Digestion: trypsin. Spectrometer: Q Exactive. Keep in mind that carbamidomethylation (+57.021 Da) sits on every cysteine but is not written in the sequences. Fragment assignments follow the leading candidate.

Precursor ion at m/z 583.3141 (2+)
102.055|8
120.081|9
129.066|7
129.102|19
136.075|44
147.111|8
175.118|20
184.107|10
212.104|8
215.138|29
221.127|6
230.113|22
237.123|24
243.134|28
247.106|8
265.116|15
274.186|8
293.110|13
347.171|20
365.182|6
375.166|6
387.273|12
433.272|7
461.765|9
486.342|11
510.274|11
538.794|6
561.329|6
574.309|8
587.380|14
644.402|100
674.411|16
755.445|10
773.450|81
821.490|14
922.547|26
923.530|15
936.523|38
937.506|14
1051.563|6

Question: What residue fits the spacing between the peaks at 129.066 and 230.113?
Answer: The step is 101.047; threonine (T) has residue mass 101.048 and matches it.

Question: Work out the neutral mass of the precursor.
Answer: 1164.614 Da [(m/z − 1.00728) × 2].

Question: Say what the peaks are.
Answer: 644.402 [y_6] | 773.450 [y_7] | 136.075 [imm Y] | 936.523 [y_8] | 237.123 [internal TY-CO] | 230.113 [b_3] | 175.118 [y_1] | 265.116 [internal TY] | 587.380 [y_5] | 293.110 [internal YE] | 387.273 [y_3] | 486.342 [y_4] | 510.274 [y_9-H2O^2] | 755.445 [y_7-H2O] | 247.106 [internal TY-H2O] | 212.104 [b_3-H2O] | 574.309 [precursor-H2O^2] | 274.186 [y_2] | 102.055 [imm E] | 129.066 [b_2] | 375.166 [b_4-H2O] | 538.794 [y_10-H2O^2]

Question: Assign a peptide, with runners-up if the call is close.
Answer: AGTYEGTVIVR
Estimated probability: 0.99
Alternative assignments: none